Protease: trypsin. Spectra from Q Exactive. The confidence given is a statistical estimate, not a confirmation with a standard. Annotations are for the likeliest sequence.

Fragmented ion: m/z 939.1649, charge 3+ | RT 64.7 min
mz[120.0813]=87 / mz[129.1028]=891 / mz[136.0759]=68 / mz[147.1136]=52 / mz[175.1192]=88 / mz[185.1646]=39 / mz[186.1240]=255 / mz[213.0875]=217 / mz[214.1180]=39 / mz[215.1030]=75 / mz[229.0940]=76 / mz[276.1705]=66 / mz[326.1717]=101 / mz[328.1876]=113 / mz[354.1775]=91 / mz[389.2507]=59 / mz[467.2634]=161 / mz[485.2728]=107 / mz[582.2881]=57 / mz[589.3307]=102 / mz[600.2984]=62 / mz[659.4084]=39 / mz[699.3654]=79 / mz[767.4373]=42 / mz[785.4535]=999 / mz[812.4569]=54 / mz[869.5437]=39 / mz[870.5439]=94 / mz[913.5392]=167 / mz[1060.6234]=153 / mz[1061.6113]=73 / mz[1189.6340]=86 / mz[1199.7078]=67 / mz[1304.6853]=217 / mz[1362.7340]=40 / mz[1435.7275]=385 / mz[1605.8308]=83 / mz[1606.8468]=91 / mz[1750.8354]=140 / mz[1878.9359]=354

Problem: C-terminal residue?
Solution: R, that is, arginine.

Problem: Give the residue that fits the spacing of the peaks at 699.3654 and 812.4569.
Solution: Delta = 113.0915; match: leucine or isoleucine (L/I) (residue mass 113.0841).

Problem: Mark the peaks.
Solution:
mz,ion
175.1192,y1 +R
276.1705,y2 +T
389.2507,y3 +I
589.3307,y5 +AE
785.4535,y7 +PV
913.5392,y8 +K
1060.6234,y9 +F
1304.6853,y11 +DE
1435.7275,y12 +M
1605.8308,y14 +GI
485.2728,b5
600.2984,b6 +D
699.3654,b7 +V
812.4569,b8 +L
186.1240,y3-H2O++
767.4373,y7-H2O
354.1775,b4-H2O
467.2634,b5-H2O
582.2881,b6-H2O
1362.7340,b14-H2O
214.1180,internal-VN
215.1030,internal-DV
229.0940,internal-NN
328.1876,internal-IDV
120.0813,imm(F)
1606.8468,y14 M+1

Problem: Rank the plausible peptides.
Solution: EGGKIDVLVNNAGIMDEFKPVAEITR
How sure: firm